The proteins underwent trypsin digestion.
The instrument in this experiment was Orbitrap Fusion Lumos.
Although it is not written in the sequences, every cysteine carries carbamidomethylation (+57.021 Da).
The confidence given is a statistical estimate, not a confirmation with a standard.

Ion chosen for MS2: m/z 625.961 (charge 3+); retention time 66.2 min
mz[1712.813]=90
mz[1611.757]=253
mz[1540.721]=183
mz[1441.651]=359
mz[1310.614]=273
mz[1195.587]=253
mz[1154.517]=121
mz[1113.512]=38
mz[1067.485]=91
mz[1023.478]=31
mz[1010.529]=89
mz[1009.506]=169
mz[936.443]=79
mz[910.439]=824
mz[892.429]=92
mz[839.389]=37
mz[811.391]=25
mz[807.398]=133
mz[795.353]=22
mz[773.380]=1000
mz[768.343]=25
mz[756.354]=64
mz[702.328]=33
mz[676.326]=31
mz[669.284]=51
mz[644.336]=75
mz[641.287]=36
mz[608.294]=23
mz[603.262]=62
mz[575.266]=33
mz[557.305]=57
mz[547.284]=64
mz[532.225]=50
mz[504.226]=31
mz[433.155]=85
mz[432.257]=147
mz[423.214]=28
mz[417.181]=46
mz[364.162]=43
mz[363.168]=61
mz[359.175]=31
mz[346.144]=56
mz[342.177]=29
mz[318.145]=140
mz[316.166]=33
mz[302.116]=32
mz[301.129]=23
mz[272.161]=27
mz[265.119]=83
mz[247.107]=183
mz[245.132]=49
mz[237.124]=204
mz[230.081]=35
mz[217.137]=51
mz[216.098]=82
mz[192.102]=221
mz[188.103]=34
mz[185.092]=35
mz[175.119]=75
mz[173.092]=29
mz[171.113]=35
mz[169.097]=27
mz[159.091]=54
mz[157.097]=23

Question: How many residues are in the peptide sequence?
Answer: A total of 15 residues.

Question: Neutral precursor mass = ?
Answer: The expression (m/z − 1.00728) × 3 evaluates to 1874.861 Da.

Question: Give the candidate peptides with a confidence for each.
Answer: YTAVMDWVHPEDKER (prob. 0.99)

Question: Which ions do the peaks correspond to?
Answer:
| m/z | ion |
|---|---|
| 175.119 | y1 |
| 432.257 | y3 |
| 547.284 | y4 |
| 676.326 | y5 |
| 773.380 | y6 |
| 910.439 | y7 |
| 1009.506 | y8 |
| 1195.587 | y9 |
| 1310.614 | y10 |
| 1441.651 | y11 |
| 1540.721 | y12 |
| 1611.757 | y13 |
| 1712.813 | y14 |
| 265.119 | b2 |
| 756.354 | y6-NH3 |
| 892.429 | y7-H2O |
| 247.107 | b2-H2O |
| 318.145 | b3-H2O |
| 237.124 | a2 |
| 171.113 | internal AV |
| 173.092 | internal TA |
| 272.161 | internal TAV |
| 302.116 | internal DW |
| 346.144 | internal VMD |
| 364.162 | internal HPE |
| 417.181 | internal AVMD |
| 423.214 | internal WVH |
| 433.155 | internal MDW |
| 532.225 | internal VMDW |
| 159.091 | immonium W |

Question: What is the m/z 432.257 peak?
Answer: Identity of m/z 432.257: y3 - the last 3 residues (KER), charge 1+.

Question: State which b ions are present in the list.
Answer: b2.